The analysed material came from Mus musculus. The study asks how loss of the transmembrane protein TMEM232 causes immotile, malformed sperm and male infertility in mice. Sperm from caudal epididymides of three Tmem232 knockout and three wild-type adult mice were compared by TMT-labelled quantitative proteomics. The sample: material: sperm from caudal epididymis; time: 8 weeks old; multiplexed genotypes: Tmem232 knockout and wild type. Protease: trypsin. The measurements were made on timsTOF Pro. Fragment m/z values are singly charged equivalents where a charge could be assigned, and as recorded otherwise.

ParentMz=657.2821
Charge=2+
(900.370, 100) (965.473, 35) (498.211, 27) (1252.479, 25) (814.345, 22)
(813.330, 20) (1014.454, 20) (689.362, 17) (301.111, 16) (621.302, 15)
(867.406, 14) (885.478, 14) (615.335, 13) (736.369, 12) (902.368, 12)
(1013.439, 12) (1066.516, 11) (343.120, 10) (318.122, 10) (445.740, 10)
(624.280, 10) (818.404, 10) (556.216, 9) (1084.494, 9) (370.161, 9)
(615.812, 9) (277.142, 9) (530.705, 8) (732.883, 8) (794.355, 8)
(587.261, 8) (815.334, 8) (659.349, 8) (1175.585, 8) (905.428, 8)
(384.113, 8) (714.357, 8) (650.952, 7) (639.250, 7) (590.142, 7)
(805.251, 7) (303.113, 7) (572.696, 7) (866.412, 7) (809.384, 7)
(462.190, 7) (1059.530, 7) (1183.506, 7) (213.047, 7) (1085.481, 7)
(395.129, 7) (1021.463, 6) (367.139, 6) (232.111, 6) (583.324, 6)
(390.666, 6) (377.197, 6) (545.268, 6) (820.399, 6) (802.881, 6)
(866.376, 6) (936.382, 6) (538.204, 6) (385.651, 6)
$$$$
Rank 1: DNALSWEYC(+57.02)R 0.99
Calculated mass: 1312.5506 Da; Mass error: -0.8 ppm; Matched intensity: 27%; Cleavages seen: 5 of 9; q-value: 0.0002; Protein: Hepatocyte growth factor activator serine protease (Hgfac, Q9R098); Taxon: Mus musculus; Measured neutral mass: 1312.550 Da; Order not fixed by the main ion series: D1-N2, W6-E7, Y8-R10
Fragment matches: b(2)-NH3 (213.047), b(3) (301.111), y(2)-NH3 (318.122), y(3) (498.211), y(5) (813.330), y(6) (900.370), y(7) (1013.439), y(8) (1084.494)